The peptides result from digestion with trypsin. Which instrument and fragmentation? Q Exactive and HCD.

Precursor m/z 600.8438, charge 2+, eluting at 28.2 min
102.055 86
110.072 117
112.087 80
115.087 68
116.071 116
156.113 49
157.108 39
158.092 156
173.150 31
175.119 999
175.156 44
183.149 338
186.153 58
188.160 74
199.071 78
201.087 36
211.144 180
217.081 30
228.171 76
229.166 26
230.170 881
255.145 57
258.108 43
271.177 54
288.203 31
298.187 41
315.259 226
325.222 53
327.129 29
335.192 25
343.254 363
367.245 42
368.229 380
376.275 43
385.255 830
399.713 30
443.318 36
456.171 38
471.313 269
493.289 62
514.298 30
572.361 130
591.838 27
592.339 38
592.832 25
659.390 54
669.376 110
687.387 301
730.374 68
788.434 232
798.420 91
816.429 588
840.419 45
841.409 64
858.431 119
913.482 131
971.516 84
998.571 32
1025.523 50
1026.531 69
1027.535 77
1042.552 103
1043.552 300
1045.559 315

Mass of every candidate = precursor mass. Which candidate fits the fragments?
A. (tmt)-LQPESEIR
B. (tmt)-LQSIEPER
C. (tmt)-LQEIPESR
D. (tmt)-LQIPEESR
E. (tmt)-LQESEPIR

E, sequence (tmt)-LQESEPIR. Matches among the b and y ions: 7 for A, 5 for B, 5 for C, 5 for D and 11 for E.

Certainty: high
Fragment annotation: 175.119: y1; 230.170: intact tag; 385.255: y3; 816.429: b5; 368.229: y3-NH3; 343.254: b1; 183.149: PI-CO internal; 687.387: b4; 471.313: b2; 788.434: a5; 315.259: a1; 211.144: PI internal; 158.092: y1-NH3; 913.482: b6; 572.361: a3; 858.431: y7; 669.376: b4-H2O; 798.420: b5-H2O; 102.055: imm(E); 112.087: imm(R-NH3); 199.071: ES-H2O internal; 730.374: y6; 841.409: y7-NH3; 271.177: y2-NH3; 659.390: a4; 840.419: y7-H2O; 258.108: QE internal; 367.245: y3-H2O; 157.108: y1-H2O; 592.339: precursor-H2O++ 13C; 443.318: a2; 288.203: y2; 217.081: ES internal; 514.298: y4; 591.838: precursor-H2O++